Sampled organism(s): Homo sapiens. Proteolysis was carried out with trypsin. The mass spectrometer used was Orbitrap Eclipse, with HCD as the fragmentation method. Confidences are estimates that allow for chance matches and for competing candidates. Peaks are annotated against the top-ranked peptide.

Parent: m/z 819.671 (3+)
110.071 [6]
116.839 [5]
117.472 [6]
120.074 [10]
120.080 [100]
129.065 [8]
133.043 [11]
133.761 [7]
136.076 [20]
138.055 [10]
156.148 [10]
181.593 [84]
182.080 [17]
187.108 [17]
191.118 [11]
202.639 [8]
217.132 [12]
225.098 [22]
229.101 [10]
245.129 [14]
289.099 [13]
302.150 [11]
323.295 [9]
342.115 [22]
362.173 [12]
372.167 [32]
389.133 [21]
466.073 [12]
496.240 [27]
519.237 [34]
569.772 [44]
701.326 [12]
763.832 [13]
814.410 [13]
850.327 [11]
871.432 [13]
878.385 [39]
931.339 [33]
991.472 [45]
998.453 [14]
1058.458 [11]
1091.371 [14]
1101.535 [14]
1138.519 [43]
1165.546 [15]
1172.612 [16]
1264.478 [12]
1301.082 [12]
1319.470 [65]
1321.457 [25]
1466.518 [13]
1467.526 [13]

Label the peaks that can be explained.
182.080  y1+
342.115  y2+
931.339  y7+
1091.371  y8+
1319.470  y10+
1466.518  y11+
225.098  b2+
372.167  b3+
519.237  b4+
878.385  b7+
991.472  b8+
496.240  b8++
1138.519  b9+
569.772  b9++
763.832  b12++
1058.458  b17++
217.132  internal-FP-CO
229.101  internal-PM
245.129  internal-FP
289.099  internal-C(cam)Q
302.150  internal-PFG
389.133  internal-PMC(cam)
110.071  H immonium
120.080  F immonium
133.043  C(cam) immonium
136.076  Y immonium
1467.526  y11+ 13C

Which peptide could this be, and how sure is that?
SHFFPFDLFPMC(cam)PFGC(cam)QC(cam)Y
Probability: 0.99